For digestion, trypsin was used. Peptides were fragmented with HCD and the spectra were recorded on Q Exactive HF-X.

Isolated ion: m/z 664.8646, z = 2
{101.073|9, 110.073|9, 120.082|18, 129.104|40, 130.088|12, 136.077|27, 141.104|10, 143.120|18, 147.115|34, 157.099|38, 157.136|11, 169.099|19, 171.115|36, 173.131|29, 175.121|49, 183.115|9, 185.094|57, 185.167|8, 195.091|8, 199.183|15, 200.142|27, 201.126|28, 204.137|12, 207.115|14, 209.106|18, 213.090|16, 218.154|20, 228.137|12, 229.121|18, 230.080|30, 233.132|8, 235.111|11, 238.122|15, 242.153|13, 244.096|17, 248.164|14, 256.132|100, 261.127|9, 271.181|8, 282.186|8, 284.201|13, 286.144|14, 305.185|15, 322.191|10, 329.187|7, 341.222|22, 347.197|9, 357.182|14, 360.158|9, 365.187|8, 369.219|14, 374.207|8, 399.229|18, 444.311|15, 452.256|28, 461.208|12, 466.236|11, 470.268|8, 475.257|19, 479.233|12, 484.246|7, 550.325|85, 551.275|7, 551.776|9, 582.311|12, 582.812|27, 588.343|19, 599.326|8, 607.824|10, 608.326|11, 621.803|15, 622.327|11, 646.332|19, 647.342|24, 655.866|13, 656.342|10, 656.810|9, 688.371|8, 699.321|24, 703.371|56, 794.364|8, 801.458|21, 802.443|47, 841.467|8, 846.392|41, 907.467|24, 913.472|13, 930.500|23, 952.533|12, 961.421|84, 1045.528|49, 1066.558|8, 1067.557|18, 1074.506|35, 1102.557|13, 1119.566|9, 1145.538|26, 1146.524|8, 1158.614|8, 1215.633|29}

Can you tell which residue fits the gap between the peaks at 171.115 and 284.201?
The residue matching the gap of 113.086 is leucine or isoleucine (L/I), residue mass 113.084.

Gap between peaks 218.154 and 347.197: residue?
Observed difference: 129.043. Matching residue: glutamate (E). Residue mass: 129.043.

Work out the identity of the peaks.
101.07 (imm. Q) | 129.10 (y1-H2O) | 130.09 (y1-NH3) | 143.12 (a2) | 147.12 (y1) | 171.12 (b2) | 200.14 (y2-H2O) | 201.13 (y2-NH3) | 218.15 (y2) | 284.20 (b3) | 286.14 (internal GLD) | 329.19 (y3-H2O) | 347.20 (y3) | 357.18 (internal LDQ) | 399.23 (b4) | 475.26 (y4) | 588.34 (y5) | 608.33 (y11(2+)) | 655.87 (parent-H2O(2+)) | 703.37 (y6) | 802.44 (y7) | 913.47 (y8-NH3) | 930.50 (y8) | 1045.53 (y9) | 1158.61 (y10) | 1215.63 (y11)

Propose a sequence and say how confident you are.
#1 IGLDQVDIQEAK (99%)

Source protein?
Large ribosomal subunit assembly factor BipA (typA, A0AB35FWT7, Leuconostoc gelidum), residues 262 to 273 (other genes whose proteins hold it: 1).

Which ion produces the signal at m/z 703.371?
m/z 703.371 is assigned as y6, that is, the last 6 residues (DIQEAK), charge 1+.